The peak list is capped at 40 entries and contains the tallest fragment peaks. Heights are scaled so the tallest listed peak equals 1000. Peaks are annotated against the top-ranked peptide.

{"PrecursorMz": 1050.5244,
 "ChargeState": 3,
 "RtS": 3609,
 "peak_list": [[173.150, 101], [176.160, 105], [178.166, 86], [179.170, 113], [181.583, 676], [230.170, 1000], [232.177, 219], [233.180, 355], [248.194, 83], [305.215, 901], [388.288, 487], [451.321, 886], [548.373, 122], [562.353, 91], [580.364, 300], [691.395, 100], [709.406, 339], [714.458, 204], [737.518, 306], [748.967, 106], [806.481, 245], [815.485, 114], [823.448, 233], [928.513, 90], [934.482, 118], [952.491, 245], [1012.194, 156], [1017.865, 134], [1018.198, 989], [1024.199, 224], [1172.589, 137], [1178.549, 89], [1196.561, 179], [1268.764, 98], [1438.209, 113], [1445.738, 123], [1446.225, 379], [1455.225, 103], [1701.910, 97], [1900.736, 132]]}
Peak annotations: 305.215 = intact tag | 451.321 = y1 | 709.406 = y3 | 737.518 = b1 | 580.364 = y2 | 806.481 = b6-H3PO4^2+ | 952.491 = y5 | 823.448 = y4 | 714.458 = b4^2+ | 1196.561 = y7 | 1017.865 = precursor-H3PO4^3+ | 934.482 = y5-H2O | 748.967 = b5-H3PO4^2+ | 691.395 = y3-H2O | 562.353 = y2-H2O | 928.513 = b8-H3PO4^2+ | 1178.549 = y7-H2O
Match: [+304.2071]-K[+304.2071]K[+304.2071]EES[+79.9663]DEDEDENEEK[+304.2071] [very high, 99%]
Modified residues: a TMTpro tag on the N-terminus, a TMTpro tag on K1, a TMTpro tag on K2, phosphorylation on S5 and a TMTpro tag on K15
Molecular formula: C104[13C]28H214N23[15N]8O53P
Calculated monoisotopic mass: 3148.5443 Da
Precursor error: +2.2 ppm
Share of listed intensity explained: 43%
Protein match: Ubiquitin-like domain-containing protein (PF3D7_0819600, Q8IB31)
Neutral mass: 3148.551 Da

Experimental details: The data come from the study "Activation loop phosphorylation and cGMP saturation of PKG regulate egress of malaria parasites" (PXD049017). In terms of species, the sample is from Plasmodium falciparum 3D7. Sample conditions: strain: 3D7; material: schizonts; treatment: compound 2 for 2 h then washout for 15 min; extract: phosphopeptides (SMOAC TiO2 and Fe-NTA), high pH reversed-phase fraction; tmt mix: PKG-GFP control, pkg T695A and pkg T695E lines (rapamycin treated), 3 biological x 2 technical replicates; fraction: 4. The sample was digested using trypsin. Note that the data were acquired on Orbitrap Eclipse with HCD fragmentation.